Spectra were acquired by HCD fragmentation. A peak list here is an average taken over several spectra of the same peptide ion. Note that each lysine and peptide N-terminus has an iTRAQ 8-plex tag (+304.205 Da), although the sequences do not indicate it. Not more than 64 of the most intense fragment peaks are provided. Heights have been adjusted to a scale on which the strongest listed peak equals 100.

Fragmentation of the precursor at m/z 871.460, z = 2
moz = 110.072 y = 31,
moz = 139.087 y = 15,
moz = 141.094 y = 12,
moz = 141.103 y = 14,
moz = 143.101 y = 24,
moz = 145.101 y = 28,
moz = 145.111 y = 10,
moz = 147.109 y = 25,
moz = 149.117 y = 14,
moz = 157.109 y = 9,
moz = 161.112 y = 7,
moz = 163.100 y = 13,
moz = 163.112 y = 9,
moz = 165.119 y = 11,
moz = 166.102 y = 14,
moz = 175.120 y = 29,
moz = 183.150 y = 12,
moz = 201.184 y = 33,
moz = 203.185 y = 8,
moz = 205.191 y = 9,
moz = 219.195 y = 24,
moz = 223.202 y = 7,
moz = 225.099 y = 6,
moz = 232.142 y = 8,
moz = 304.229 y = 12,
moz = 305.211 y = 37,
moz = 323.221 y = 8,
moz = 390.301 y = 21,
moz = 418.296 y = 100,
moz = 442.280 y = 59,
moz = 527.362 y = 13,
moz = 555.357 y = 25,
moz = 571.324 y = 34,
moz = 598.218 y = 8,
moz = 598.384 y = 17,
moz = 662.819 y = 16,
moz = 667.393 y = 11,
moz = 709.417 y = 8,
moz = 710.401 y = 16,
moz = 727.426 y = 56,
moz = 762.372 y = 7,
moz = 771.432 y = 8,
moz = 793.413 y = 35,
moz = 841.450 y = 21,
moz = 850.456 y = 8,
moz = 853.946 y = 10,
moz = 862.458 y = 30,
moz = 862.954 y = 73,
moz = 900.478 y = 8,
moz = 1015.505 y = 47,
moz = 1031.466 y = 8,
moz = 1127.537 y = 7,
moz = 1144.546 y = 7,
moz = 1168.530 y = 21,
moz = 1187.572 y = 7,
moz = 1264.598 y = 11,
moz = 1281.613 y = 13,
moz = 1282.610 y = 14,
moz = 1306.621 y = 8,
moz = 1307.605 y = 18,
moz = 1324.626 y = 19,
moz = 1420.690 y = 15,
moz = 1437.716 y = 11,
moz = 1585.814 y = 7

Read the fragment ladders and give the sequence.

Precursor (2+) at m/z 871.460: neutral mass 1740.905 Da.

y ions, from the C-terminus, starting at water plus a proton (19.018):
y1 175.120: +156.102 = R
y2 232.142: +57.022 = G
y4 442.280: +210.138 = a gap (could be L/I + P, in either order)
y5 598.384: +156.104 = R
y6 727.426: +129.042 = E
y ion 1187.572: +460.146 = a stretch of undetermined residues
y ion 1324.626: +137.054 = H
Interval from the last y ion to the full peptide (MH+): 417.29 = L/I with the terminal +304.21

b series, read from the N-terminus, starting from a proton (1.007):
b1 418.296: +417.289 = L/I with the terminal +304.21
b2 555.357: +137.061 = H
b4 771.432: +216.075 = a gap (could be C + L/I, or D + T, or E + S, in either order)
b5 900.478: +129.046 = E
b6 1015.505: +115.027 = D
b7 1144.546: +129.041 = E

Together the steps give LH[gap 216.075]EDER[gap 210.138]GR, with each open stretch written as its mass. I and L are not distinguished.

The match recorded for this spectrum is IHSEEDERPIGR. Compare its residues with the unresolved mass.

216.075: SE, 216.075 by calculation
210.138: PI, 210.137 by calculation
Whole peptide: calculated 1740.906 Da, measured 1740.905.

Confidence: very strong
Fragment annotation: 110.072: imm. H, 157.109: y1-18, 175.120: y1, 225.099: internal HS, 232.142: y2, 305.211: intact tag, 390.301: a1, 418.296: b1, 442.280: y4, 527.362: a2, 555.357: b2, 598.384: y5, 662.819: y11(2+), 709.417: y6-18, 710.401: y6-17, 727.426: y6, 771.432: b4, 862.458: p-18(2+), 862.954: p-17(2+), 900.478: b5, 1015.505: b6, 1144.546: b7, 1187.572: y10, 1306.621: y11-18, 1307.605: y11-17, 1324.626: y11